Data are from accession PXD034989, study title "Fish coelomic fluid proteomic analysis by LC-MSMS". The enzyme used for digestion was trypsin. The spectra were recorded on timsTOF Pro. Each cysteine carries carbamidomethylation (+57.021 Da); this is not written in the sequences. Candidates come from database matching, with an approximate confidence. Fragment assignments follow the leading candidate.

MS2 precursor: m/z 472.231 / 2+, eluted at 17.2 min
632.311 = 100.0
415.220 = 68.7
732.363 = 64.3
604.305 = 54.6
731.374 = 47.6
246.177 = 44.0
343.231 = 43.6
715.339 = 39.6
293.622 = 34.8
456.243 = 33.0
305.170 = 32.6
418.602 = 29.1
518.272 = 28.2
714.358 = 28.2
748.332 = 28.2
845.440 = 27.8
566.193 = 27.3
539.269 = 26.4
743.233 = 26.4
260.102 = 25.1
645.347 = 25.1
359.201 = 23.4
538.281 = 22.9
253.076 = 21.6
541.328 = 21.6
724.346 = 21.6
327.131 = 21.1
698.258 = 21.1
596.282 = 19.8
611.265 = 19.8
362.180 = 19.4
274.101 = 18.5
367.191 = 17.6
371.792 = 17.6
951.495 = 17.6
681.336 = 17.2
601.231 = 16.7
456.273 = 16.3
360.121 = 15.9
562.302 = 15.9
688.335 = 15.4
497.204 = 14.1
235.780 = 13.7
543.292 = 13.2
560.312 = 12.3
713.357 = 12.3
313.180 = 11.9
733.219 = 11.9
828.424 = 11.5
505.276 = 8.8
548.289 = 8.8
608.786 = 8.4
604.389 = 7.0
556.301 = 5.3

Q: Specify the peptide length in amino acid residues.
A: Residues: 8.

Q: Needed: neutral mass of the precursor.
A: Using (m/z − 1.00728) × 2, the mass is 942.447 Da.

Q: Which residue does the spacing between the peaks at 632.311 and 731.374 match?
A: The two peaks differ by 99.063; this matches valine (V), residue mass 99.068.

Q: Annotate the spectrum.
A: 246.177 y(2), 343.231 y(3), 632.311 y(5), 731.374 y(6), 828.424 y(7), 601.231 b(5), 713.357 y(6)-H2O, 714.358 y(6)-NH3

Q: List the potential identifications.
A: DPVCEPVK, strong

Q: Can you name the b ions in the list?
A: b5.

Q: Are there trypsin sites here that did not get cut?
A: Zero missed sites.

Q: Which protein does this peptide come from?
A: Complement receptor type 1 isoform X3 (LOC113070510, A0A6P6MU27, Carassius auratus), residues 321 to 328; it is shared, with other genes numbering 1.